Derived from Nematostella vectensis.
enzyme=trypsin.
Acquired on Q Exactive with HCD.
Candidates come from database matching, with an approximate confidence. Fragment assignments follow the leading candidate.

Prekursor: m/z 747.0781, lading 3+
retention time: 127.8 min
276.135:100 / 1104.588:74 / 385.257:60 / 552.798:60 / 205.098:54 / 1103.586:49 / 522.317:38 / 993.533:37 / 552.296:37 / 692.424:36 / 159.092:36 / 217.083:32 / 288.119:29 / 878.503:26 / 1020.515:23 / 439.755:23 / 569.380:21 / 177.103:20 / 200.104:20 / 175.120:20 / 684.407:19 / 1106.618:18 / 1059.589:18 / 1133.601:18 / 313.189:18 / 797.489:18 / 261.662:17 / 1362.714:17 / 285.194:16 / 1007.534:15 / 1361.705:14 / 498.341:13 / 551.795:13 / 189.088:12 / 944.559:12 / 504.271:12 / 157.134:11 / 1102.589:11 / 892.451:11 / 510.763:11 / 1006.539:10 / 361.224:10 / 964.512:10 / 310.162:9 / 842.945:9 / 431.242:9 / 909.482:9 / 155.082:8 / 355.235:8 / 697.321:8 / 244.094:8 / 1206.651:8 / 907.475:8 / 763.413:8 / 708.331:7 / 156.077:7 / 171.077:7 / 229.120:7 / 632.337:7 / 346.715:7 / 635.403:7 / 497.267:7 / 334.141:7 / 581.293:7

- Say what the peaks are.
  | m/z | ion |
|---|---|
| 385.257 | y(3)+ |
| 522.317 | y(4)+ |
| 993.533 | y(8)+ |
| 692.424 | y(6)+ |
| 159.092 | immonium W |
| 878.503 | y(7)+ |
| 1020.515 | b(10)+ |
| 439.755 | y(7)++ |
| 200.104 | b(3)+ |
| 175.120 | y(1)+ |
| 1106.618 | y(9)+ |
| 1133.601 | b(11)+ |
| 313.189 | b(4)+ |
| 261.662 | y(4)++ |
| 1362.714 | b(13)+ 13C |
| 285.194 | a(4)+ |
| 1361.705 | b(13)+ |
| 892.451 | b(9)+ |
| 510.763 | b(10)++ |
| 842.945 | y(14)++ |
| 431.242 | y(7)-NH3++ |
| 355.235 | int QLL |
| 907.475 | y(15)++ |
| 763.413 | b(8)+ |
| 346.715 | y(6)++ |
| 635.403 | y(5)+ |
| 497.267 | y(8)++ |

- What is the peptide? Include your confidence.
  {"AGALLEHAEQLLDWGIHPIR": "high"}

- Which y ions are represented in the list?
  y1, y3, y4, y5, y6, y7, y8, y9, y14 and y15.

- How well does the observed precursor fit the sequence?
  Calculated m/z 747.0709 implies an error of +9.6 ppm.